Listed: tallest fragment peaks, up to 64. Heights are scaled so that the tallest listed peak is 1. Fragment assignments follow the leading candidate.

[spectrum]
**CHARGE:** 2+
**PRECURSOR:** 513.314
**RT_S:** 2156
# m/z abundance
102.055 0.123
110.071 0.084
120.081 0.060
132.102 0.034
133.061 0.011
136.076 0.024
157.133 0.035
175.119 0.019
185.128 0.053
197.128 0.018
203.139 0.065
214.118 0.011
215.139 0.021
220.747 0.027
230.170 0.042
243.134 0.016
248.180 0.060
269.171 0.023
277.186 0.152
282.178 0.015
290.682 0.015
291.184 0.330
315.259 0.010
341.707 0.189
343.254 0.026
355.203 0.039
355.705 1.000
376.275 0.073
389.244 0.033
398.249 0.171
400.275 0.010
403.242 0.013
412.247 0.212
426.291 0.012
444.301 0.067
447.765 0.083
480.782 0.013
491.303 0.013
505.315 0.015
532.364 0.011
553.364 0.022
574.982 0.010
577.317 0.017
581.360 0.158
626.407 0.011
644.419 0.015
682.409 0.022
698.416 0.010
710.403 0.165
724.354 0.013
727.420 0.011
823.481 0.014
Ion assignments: 102.055 (imm. E), 110.071 (imm. H), 132.102 (y_1), 185.128 (y_2-H2O), 203.139 (y_2), 215.139 (internal EI-CO), 230.170 (whole tag), 243.134 (internal EI), 315.259 (a_1), 343.254 (b_1), 355.705 (b_4++), 403.242 (b_5-H2O++), 412.247 (b_5++), 426.291 (b_2-H2O), 444.301 (b_2), 447.765 (b_6++), 553.364 (a_3), 581.360 (b_3), 682.409 (a_4), 710.403 (b_4), 823.481 (b_5)
Sequence: [TMT6plex]-LTHEIAL
Probability: 98%
Could also be: none close
PTMs: a TMT 6/10/11-plex tag on the N-terminus
Chemical formula: C44[13C]4H81N10[15N]O13
Calculated mass: 1024.6120 Da
Backbone bonds with an ion: 6 of 6
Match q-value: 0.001
Taxon: Oceanidesulfovibrio marinus
Measured neutral mass: 1024.613 Da
Peptide ends: one end was not made by the enzyme
Order not fixed by the main ion series: none

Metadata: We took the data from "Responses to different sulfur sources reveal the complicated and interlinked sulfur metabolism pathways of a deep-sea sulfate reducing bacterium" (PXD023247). Derived from Oceanidesulfovibrio marinus. Sample details: run type: fraction series; strain: CS1; material: cells. The protein sample was treated with trypsin for digestion. Instrument: Q Exactive Plus; fragmentation: HCD.